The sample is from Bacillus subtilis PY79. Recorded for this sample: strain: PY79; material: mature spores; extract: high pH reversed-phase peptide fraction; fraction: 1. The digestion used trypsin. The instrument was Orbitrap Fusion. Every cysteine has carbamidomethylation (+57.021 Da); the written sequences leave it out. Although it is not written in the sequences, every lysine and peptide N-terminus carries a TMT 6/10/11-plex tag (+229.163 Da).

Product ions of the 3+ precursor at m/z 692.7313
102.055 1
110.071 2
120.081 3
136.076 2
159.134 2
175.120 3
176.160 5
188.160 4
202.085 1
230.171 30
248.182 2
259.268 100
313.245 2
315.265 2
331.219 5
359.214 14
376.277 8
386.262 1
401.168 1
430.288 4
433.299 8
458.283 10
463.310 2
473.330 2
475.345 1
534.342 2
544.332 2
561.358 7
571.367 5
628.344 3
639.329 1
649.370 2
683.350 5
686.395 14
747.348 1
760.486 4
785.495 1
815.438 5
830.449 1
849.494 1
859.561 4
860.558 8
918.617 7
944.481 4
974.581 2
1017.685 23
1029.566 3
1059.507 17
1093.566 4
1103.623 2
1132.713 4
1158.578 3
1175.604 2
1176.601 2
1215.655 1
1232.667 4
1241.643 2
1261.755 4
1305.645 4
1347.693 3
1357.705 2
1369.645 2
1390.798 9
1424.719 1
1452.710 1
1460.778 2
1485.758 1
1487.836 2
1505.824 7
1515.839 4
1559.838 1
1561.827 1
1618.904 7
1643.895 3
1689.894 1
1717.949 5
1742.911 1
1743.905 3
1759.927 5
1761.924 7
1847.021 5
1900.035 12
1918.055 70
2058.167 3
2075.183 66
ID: EVIDEEDVKQGK
Confidence in the match: 99%
Chemical formula: C82[13C]12H157N18[15N]3O30 | Calculated monoisotopic mass: 2075.1719 Da | Intensity explained: 35% | Cleavages seen: 11 of 11 | Protein match: Probable inactive metalloprotease YmfF (ymfF, O31764) | Observed mass: 2075.172 Da | Residues whose order the peaks leave open: none
Assigned peaks:
tag ion 230.171
y(5) 1017.685
b(7) 1059.507
b(4) 686.395
b(1) 359.214
b(2) 458.283
y(8) 1390.798
y(1) 376.277
y(2) 433.299
y(4) 918.617
y(3) 561.358
y(10) 1618.904
y(9) 1505.824
a(1) 331.219
b(3) 571.367
b(5) 815.438
a(2) 430.288
b(9) 1515.839
y(6) 1132.713
b(6) 944.481
y(7) 1261.755
b(8) 1158.578
b(10) 1643.895
a(9) 1487.836
y(3)-17 544.332
immonium E 102.055